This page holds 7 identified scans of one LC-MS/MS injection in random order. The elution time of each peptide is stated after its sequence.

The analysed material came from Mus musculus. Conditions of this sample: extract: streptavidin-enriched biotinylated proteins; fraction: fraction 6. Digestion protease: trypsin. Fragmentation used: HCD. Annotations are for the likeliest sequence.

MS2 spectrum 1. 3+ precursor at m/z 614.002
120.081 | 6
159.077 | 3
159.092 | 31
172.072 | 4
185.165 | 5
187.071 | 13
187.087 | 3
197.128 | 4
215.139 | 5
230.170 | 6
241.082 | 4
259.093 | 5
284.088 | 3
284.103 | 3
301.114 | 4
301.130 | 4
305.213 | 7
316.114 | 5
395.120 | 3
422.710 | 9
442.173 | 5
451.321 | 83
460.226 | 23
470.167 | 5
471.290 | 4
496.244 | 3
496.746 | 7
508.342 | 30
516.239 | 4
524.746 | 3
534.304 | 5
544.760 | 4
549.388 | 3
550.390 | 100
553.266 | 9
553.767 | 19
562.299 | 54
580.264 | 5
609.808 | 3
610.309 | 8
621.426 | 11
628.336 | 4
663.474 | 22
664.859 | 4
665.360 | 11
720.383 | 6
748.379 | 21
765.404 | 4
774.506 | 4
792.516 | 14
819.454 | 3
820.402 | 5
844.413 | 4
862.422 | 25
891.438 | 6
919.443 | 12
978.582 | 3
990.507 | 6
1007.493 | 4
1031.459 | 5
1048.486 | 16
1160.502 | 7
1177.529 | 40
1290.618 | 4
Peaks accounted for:
ion	m/z
y1	451.321
y2	550.390
y3	663.474
y4	792.516
y6	978.582
b2	562.299
b3	748.379
b4	862.422
b5	919.443
b6	1048.486
b7	1177.529
b8	1290.618
y4-H2O	774.506
b4-H2O	844.413
b6-NH3	1031.459
b7-NH3	1160.502
a2	534.304
a3	720.383
int. GE-CO	159.077
int. NG	172.072
int. GE	187.071
int. EE-H2O	241.082
int. EE	259.093
int. NGE	301.114
int. WN	301.130
int. GEE	316.114
W immonium	159.092
cleaved tag	305.213
Sequences that fit:
1. (+304.21)-PC(+57.02)WNGEEIVK(+304.21): 0.99
RT (min): 59.2

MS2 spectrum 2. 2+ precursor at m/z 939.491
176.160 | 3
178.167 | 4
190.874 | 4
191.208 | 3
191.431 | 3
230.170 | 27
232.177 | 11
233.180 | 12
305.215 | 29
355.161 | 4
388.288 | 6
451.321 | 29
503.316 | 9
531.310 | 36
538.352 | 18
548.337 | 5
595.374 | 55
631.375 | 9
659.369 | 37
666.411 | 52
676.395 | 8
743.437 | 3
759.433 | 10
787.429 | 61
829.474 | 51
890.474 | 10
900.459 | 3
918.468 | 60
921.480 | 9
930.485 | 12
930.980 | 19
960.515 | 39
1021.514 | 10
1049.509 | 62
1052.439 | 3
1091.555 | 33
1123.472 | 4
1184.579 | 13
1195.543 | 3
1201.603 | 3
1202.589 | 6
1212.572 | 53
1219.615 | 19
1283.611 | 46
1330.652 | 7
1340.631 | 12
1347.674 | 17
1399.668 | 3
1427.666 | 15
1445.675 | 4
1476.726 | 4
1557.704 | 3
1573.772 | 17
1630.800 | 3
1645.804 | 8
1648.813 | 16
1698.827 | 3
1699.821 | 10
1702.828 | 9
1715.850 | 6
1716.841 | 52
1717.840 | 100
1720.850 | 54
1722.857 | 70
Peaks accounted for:
ion	m/z
y1	451.321
y2	538.352
y3	595.374
y4	666.411
y5	829.474
y6	960.515
y7	1091.555
y8	1219.615
y9	1347.674
y10	1476.726
b2	531.310
b3	659.369
b4	787.429
b5	918.468
b6	1049.509
b7	1212.572
b8	1283.611
b9	1340.631
b10	1427.666
y8-H2O	1201.603
y8-NH3	1202.589
y9-NH3	1330.652
b5-H2O	900.459
b7-NH3	1195.543
a2	503.316
a3	631.375
a4	759.433
a5	890.474
a6	1021.514
a7	1184.579
a10	1399.668
precursor-H2O++	930.485
precursor-NH3++	930.980
cleaved tag	305.215
Sequences that fit:
1. (+304.21)-PEQQMMYAGSK(+304.21): 0.99
RT (min): 41.2

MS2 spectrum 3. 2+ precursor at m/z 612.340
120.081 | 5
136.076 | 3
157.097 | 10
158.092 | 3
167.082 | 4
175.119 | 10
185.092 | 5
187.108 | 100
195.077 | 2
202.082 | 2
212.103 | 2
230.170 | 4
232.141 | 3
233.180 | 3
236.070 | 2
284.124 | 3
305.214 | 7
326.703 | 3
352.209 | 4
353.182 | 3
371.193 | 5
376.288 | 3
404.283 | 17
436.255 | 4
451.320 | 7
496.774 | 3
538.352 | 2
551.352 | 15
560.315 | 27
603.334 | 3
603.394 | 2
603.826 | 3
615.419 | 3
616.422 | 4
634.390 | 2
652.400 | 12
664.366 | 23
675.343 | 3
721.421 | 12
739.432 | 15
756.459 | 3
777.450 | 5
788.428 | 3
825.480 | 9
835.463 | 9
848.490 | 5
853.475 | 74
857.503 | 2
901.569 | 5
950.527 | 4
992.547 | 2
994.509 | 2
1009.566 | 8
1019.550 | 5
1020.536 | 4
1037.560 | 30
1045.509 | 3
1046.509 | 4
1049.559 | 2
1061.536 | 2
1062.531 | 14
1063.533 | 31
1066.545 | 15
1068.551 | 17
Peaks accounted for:
ion	m/z
y1	175.119
y5	560.315
y6	675.343
y7	788.428
b1	436.255
b3	664.366
b4	777.450
b5	848.490
b7	1049.559
y1-NH3	158.092
precursor-H2O++	603.334
precursor-NH3++	603.826
cleaved tag	305.214
Sequences that fit:
1. (+304.21)-MLDIASNR: 0.99
RT (min): 42.0

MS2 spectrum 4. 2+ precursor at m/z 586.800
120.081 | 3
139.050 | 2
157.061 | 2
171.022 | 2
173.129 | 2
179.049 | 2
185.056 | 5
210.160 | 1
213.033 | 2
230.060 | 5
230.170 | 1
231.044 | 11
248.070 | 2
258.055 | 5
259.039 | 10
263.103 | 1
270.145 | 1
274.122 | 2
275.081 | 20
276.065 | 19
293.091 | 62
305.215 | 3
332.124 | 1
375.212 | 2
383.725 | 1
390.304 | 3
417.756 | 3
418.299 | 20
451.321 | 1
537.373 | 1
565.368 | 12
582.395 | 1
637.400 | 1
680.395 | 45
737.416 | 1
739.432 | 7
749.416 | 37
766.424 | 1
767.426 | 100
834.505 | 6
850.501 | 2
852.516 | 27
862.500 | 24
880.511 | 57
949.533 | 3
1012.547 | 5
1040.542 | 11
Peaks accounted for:
ion	m/z
y2	293.091
b1	418.299
b2	565.368
b3	680.395
b4	767.426
b5	880.511
b6	1040.542
y2-H2O	275.081
y2-NH3	276.065
b4-H2O	749.416
b5-H2O	862.500
a1	390.304
a2	537.373
a4	739.432
a5	852.516
a6	1012.547
int. FD	263.103
int. IC(+57.02)	274.122
F immonium	120.081
cleaved tag	305.215
Sequences that fit:
1. (+304.21)-LFDSIC(+57.02)N: 0.99
RT (min): 66.3

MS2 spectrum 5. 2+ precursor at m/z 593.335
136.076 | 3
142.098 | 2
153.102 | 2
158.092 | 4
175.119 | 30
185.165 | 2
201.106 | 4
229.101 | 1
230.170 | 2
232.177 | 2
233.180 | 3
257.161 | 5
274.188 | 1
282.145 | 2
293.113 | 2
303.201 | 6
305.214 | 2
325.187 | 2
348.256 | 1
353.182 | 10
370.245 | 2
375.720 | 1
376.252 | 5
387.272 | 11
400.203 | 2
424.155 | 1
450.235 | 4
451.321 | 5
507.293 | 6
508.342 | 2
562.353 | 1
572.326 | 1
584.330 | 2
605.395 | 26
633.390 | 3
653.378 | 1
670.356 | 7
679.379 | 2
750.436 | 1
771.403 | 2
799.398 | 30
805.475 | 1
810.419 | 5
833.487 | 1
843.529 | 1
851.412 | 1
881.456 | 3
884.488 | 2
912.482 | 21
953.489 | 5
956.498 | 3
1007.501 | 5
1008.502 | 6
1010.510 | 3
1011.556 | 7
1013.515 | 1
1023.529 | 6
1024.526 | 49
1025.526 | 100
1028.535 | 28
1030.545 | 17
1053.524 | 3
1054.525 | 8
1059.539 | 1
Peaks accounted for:
ion	m/z
y1	175.119
y2	274.188
y3	387.272
y5	679.379
y6	810.419
b1	376.252
b2	507.293
b3	670.356
b4	799.398
b5	912.482
b6	1011.556
y1-NH3	158.092
y2-NH3	257.161
y3-NH3	370.245
a1	348.256
a4	771.403
a5	884.488
precursor-H2O++	584.330
int. MYE	424.155
Y immonium	136.076
cleaved tag	305.214
Sequences that fit:
1. (+304.21)-AMYELVR: 0.99
RT (min): 47.8

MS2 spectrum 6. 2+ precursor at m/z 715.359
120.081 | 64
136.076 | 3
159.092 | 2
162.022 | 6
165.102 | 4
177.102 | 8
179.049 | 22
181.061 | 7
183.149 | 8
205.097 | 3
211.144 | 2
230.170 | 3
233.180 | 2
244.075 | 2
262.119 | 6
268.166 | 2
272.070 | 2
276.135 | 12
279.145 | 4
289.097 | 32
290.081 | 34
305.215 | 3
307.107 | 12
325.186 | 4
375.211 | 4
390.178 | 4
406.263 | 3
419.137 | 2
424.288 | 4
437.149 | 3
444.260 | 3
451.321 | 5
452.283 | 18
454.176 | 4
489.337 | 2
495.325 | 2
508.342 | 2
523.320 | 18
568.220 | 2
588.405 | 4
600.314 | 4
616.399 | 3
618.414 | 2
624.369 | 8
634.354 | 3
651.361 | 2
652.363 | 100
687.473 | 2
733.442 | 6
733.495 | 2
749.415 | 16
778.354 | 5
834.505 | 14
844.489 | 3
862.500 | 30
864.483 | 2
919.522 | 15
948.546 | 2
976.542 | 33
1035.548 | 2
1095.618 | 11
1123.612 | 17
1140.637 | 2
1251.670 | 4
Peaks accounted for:
ion	m/z
y1	179.049
y2	307.107
y3	454.176
y5	568.220
y7	778.354
b1	452.283
b2	523.320
b3	652.363
b4	749.415
b5	862.500
b6	919.522
b7	976.542
b8	1123.612
b9	1251.670
y2-H2O	289.097
y2-NH3	290.081
y3-NH3	437.149
b3-H2O	634.354
b5-H2O	844.489
a1	424.288
a2	495.325
a3	624.369
a5	834.505
a7	948.546
a8	1095.618
int. GF-CO	177.102
int. PI-CO	183.149
int. GF	205.097
int. PI	211.144
int. GGF	262.119
int. PIG	268.166
int. FQ	276.135
int. PIGG	325.186
int. GGFQ	390.178
int. PIGGFQ	600.314
F immonium	120.081
cleaved tag	305.215
Sequences that fit:
1. (+304.21)-FAEPIGGFQC(+57.02): 0.99
RT (min): 69.3

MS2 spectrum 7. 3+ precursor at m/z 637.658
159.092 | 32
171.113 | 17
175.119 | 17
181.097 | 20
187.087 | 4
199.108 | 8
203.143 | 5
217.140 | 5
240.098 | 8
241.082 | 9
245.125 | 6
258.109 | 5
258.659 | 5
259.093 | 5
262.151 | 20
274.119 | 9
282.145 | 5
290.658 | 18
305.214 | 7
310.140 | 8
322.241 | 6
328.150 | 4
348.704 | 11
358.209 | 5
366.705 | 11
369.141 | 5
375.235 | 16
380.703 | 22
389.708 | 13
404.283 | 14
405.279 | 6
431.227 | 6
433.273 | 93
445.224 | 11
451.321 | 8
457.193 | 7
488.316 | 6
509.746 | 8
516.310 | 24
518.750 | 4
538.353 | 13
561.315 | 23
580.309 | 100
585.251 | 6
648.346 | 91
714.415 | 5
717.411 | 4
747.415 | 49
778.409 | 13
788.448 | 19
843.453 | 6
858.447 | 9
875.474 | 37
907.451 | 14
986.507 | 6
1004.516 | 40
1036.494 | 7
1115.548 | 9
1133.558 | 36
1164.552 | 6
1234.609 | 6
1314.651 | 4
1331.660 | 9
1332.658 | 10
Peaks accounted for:
ion	m/z
y1	175.119
y2	262.151
y3	375.235
y4	561.315
y5	648.346
y6	747.415
y7	875.474
y8	1004.516
y9	1133.558
y10	1234.609
y11	1331.660
b1	433.273
b2	580.309
b4	778.409
b5	907.451
b6	1036.494
b7	1164.552
y2-NH3	245.125
y3-NH3	358.209
y7-NH3	858.447
y8-H2O	986.507
y9-H2O	1115.548
b2-CH4SO	516.310
b4-CH4SO	714.415
b5-CH4SO	843.453
a1	405.279
int. PT-CO	171.113
int. PT-H2O	181.097
int. PT	199.108
int. EQ-H2O	240.098
int. EE-H2O	241.082
int. EQ	258.109
int. EE	259.093
int. SW	274.119
int. PTE-H2O	310.140
int. PTE	328.150
int. PTEE	457.193
int. PTEEQ	585.251
W immonium	159.092
cleaved tag	305.214
y11 M+1	1332.658
Sequences that fit:
1. (+304.21)-QM(+15.99)PTEEQVSWLSR: 0.99
RT (min): 48.9